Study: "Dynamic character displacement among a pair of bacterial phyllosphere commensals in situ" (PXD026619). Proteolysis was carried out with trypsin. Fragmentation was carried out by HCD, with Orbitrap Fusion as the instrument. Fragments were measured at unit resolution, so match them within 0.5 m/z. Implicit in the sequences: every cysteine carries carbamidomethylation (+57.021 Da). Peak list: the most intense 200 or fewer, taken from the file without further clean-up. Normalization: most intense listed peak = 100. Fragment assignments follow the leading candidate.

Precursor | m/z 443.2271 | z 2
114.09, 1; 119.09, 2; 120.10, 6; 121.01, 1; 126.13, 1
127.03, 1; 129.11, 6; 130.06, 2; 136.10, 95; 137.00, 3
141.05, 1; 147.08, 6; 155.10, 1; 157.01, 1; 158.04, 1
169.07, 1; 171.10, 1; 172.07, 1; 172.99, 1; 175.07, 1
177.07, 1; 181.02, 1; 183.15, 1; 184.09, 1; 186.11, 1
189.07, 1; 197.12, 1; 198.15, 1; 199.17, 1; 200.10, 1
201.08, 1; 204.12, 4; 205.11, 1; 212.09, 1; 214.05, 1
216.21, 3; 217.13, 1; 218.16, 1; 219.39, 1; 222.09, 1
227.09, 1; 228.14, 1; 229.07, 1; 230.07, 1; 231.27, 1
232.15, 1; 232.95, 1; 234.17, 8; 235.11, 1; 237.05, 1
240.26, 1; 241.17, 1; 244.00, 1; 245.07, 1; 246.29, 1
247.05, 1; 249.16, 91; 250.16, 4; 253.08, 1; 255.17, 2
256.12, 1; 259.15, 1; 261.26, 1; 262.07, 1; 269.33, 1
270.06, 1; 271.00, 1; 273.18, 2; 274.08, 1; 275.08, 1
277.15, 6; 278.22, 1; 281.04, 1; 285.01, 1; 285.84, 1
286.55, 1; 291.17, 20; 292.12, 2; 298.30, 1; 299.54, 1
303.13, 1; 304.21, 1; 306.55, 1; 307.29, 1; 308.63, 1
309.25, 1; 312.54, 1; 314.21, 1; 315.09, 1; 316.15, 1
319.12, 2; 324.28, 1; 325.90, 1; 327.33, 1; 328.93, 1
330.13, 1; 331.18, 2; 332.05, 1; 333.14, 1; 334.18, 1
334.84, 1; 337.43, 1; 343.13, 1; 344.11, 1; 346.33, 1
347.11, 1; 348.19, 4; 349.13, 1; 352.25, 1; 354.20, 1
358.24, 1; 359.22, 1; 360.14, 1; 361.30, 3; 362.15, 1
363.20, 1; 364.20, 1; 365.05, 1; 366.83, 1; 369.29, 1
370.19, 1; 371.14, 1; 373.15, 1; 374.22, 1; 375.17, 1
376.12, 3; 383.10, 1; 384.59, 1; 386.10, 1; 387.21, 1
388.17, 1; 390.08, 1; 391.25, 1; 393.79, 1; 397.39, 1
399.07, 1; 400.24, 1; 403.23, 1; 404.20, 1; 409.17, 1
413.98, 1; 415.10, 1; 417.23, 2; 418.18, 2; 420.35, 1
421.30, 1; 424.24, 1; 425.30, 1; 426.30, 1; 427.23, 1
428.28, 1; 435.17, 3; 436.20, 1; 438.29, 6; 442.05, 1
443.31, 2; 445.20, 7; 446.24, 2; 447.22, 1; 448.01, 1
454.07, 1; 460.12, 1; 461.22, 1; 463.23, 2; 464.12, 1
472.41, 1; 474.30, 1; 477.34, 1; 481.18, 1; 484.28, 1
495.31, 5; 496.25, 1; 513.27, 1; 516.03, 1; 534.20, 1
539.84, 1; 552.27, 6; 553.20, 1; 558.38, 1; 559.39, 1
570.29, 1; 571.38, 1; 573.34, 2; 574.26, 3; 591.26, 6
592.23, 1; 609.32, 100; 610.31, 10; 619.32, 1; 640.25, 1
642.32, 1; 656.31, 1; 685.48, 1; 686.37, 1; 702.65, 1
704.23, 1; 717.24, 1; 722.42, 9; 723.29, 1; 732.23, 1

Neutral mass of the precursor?
884.440 Da = 2 × (m/z − 1.00728).

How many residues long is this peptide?
Its length is 9 residues.

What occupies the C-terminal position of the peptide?
K = lysine.

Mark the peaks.
120.10: immonium F | 129.11: y1-H2O | 147.08: y1 | 216.21: y2-H2O | 234.17: y2 | 249.16: a2 | 273.18: y3-H2O | 277.15: b2 | 291.17: y3 | 438.29: y4 | 495.31: y5 | 496.25: y5 M+1 | 552.27: y6 | 553.20: y6 M+1 | 591.26: y7-H2O | 592.23: y7-H2O M+1 | 609.32: y7 | 610.31: y7 M+1 | 722.42: y8 | 723.29: y8 M+1

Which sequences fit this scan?
YIGGGFGSK
Assignment confidence: secure, 99%